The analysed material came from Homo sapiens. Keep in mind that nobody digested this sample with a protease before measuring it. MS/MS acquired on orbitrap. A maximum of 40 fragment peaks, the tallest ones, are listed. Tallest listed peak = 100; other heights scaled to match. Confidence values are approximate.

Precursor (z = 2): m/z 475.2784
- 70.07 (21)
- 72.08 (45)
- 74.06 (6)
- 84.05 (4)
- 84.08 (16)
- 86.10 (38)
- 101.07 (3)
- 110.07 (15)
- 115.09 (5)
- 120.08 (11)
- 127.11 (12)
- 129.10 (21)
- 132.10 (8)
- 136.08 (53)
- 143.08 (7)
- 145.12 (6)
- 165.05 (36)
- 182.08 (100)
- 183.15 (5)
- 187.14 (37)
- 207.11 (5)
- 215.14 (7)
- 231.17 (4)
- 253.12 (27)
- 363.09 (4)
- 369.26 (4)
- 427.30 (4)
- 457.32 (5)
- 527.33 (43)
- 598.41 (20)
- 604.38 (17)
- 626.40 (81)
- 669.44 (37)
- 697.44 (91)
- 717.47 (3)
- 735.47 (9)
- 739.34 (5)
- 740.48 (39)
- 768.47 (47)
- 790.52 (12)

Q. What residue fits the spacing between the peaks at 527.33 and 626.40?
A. The residue matching the gap of 99.07 is valine (V), residue mass 99.07.

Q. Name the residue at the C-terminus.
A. Tyrosine (Y)

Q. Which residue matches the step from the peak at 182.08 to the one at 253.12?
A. Taking the difference yields 71.04, in agreement with alanine (A), residue mass 71.04.

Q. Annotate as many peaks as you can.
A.
mz,ion
182.08,y1 +Y
253.12,y2 +A
369.26,b3 +RVL
527.33,b5 +SA
626.40,b6 +V
697.44,b7 +A
768.47,b8 +A
598.41,a6
669.44,a7
740.48,a8
115.09,int AA-CO
143.08,int AA
72.08,imm. V
86.10,imm. L/I
136.08,imm. Y

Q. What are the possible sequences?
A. RVLSAVAAY
Assignment confidence: almost certain

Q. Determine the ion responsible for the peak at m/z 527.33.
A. The peak at m/z 527.33 is assigned to b5, which represents the first 5 residues (RVLSA), charge 1+.

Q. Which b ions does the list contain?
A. b3, b5, b6, b7 and b8.

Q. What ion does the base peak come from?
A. m/z 182.08 = y1; the last residue (Y), charge 1+.

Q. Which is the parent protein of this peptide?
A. DALR anticodon-binding domain-containing protein 3 (DALRD3, Q5D0E6), residues 97 to 105.